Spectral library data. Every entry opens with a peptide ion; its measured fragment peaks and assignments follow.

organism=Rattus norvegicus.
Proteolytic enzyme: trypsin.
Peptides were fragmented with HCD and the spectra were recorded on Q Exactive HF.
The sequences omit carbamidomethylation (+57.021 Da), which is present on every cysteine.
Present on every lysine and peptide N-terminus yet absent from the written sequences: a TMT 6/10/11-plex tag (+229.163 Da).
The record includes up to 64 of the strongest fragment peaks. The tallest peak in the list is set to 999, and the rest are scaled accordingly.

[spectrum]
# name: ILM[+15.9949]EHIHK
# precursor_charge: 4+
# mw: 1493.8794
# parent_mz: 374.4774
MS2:
1) 110.072  792 (imm. H)
2) 112.087  88
3) 120.081  306
4) 132.121  179
5) 133.118  154
6) 158.093  96
7) 174.131  90
8) 175.118  253
9) 223.156  117
10) 229.130  83
11) 230.171  706 (tag ion)
12) 239.667  86
13) 248.182  90
14) 249.099  111
15) 251.150  112
16) 257.171  139 (y2++)
17) 261.661  84
18) 267.109  143
19) 286.010  193
20) 287.008  176
21) 288.010  180
22) 288.203  132
23) 304.282  90
24) 315.259  263 (a1)
25) 337.155  146
26) 343.255  999 (b1)
27) 344.160  88
28) 350.147  93
29) 354.178  288
30) 355.181  300
31) 356.071  688
32) 357.069  468
33) 358.068  518
34) 358.478  116 (precursor-CH4SO++++)
35) 358.726  182 (precursor-CH4SO++++ iso1)
36) 359.067  143
37) 365.200  295
38) 380.193  93 (internal EHI)
39) 382.244  173 (y4++)
40) 393.233  408
41) 403.243  123
42) 425.261  267
43) 437.761  108 (y5-H2O++)
44) 446.763  102 (y5++)
45) 456.340  483 (b2)
46) 475.347  102
47) 478.324  86
48) 488.283  147 (y6-CH4SO++)
49) 502.247  262
50) 505.307  80
51) 506.318  789
52) 513.338  507 (y2)
53) 520.282  81 (y6++)
54) 522.315  589
55) 572.282  94
56) 573.285  424
57) 574.287  685
58) 615.299  112
59) 616.299  165
60) 617.301  176
61) 620.310  132
62) 626.421  143 (y3)
63) 647.302  153
64) 649.308  131
Confidence in the match: 99%

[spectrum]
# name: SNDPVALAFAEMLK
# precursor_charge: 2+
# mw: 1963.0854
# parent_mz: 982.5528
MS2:
1) 107.967  50
2) 109.170  41
3) 109.225  46
4) 120.081  22 (imm. F)
5) 159.091  19
6) 175.157  18
7) 230.171  205 (tag ion)
8) 266.572  21
9) 304.299  70
10) 317.203  35 (b1)
11) 343.254  23
12) 376.276  245 (y1)
13) 412.449  30
14) 431.248  50 (b2)
15) 452.292  19 (internal PVALA)
16) 457.334  23
17) 474.292  40
18) 489.363  67 (y2)
19) 499.286  26
20) 540.304  47
21) 545.272  58
22) 546.273  999 (b3)
23) 583.345  20
24) 611.337  36
25) 620.406  89 (y3)
26) 630.935  19
27) 691.755  21
28) 714.396  29 (a5)
29) 729.315  21
30) 742.385  93 (b5)
31) 749.444  60 (y4)
32) 784.472  34
33) 813.436  115 (b6)
34) 814.426  22
35) 820.487  84 (y5)
36) 883.544  43
37) 926.518  101 (b7)
38) 949.579  23
39) 949.997  22
40) 967.552  84 (y6)
41) 973.541  50 (precursor-H2O++)
42) 997.547  80 (b8)
43) 1038.586  96 (y7)
44) 1144.633  49 (b9)
45) 1151.675  75 (y8)
46) 1152.641  27
47) 1222.697  90 (y9)
48) 1344.689  38 (b11)
49) 1354.750  44
50) 1418.831  429 (y11)
51) 1475.738  31 (b12)
52) 1588.834  43 (b13)
53) 1734.926  28
54) 1805.994  33
55) 1806.963  66
56) 1809.967  73
57) 1810.934  30
Confidence in the match: 99%

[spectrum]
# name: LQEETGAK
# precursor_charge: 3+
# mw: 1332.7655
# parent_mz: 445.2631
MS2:
1) 101.071  41 (imm. Q)
2) 102.056  169 (imm. E)
3) 110.072  309
4) 112.087  36
5) 120.081  90
6) 136.076  212
7) 149.045  121
8) 158.092  72
9) 159.076  27
10) 167.056  173
11) 175.119  170
12) 189.087  77
13) 199.181  56
14) 213.087  34
15) 215.139  50
16) 217.082  246
17) 218.195  83
18) 223.064  37
19) 225.044  51
20) 230.171  247 (tag ion)
21) 241.083  28
22) 243.135  36
23) 244.166  103
24) 248.181  143
25) 272.168  31
26) 330.166  78
27) 341.018  141
28) 342.999  36
29) 343.255  89 (b1)
30) 345.199  39
31) 346.201  77
32) 359.029  999
33) 367.233  34
34) 376.276  452 (y1)
35) 393.225  32
36) 416.272  27
37) 417.272  96
38) 425.258  38
39) 429.088  45
40) 433.297  95
41) 447.314  452 (y2)
42) 471.316  121 (b2)
43) 472.313  41
44) 487.307  30 (y3-NH3)
45) 489.360  43
46) 501.316  31
47) 504.336  173 (y3)
48) 505.321  89
49) 507.324  31
50) 560.397  155
51) 600.358  145 (b3)
52) 605.387  66 (y4)
53) 618.417  87
54) 619.332  43
55) 620.334  66
56) 638.362  27
57) 650.360  85
58) 673.481  53
59) 729.400  72 (b4)
60) 731.445  40
61) 734.404  32
62) 735.404  40
63) 779.405  32
64) 790.423  54
Confidence in the match: 99%